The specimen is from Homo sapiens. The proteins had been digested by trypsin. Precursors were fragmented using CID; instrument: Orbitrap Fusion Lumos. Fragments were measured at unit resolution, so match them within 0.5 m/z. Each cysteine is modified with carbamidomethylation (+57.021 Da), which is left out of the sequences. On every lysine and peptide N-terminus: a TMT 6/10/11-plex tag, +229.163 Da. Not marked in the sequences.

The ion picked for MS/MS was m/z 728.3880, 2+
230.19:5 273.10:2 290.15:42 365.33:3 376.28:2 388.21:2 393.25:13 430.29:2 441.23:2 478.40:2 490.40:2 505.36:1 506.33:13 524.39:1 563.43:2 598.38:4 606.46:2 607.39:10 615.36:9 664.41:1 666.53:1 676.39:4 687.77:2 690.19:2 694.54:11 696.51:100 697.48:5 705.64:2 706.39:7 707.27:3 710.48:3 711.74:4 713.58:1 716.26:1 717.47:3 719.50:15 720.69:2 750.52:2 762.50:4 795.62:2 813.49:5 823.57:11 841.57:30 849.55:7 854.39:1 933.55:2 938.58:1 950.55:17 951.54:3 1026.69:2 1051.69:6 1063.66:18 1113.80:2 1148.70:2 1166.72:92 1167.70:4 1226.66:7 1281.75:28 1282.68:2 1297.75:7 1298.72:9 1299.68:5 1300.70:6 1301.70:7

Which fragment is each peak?
290.15 = y2 | 615.36 = y5 | 762.50 = y6 | 849.55 = y7 | 950.55 = y8 | 1063.66 = y9 | 393.25 = b1 | 506.33 = b2 | 607.39 = b3 | 694.54 = b4 | 841.57 = b5 | 938.58 = b6 | 1051.69 = b7 | 1166.72 = b8 | 1281.75 = b9 | 598.38 = y5-NH3 | 676.39 = b4-H2O | 823.57 = b5-H2O | 1148.70 = b8-H2O | 365.33 = a1 | 813.49 = a5 | 719.50 = p-H2O^2+ | 951.54 = y8 isotope | 1167.70 = b8 isotope | 1282.68 = b9 isotope

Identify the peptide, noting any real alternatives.
YLTSFPIDDR - 99%

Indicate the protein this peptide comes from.
Major centromere autoantigen B (CENPB, P07199), residues 557 to 566.

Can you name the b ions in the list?
b1, b2, b3, b4, b5, b6, b7, b8 and b9.

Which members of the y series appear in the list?
y2, y5, y6, y7, y8 and y9.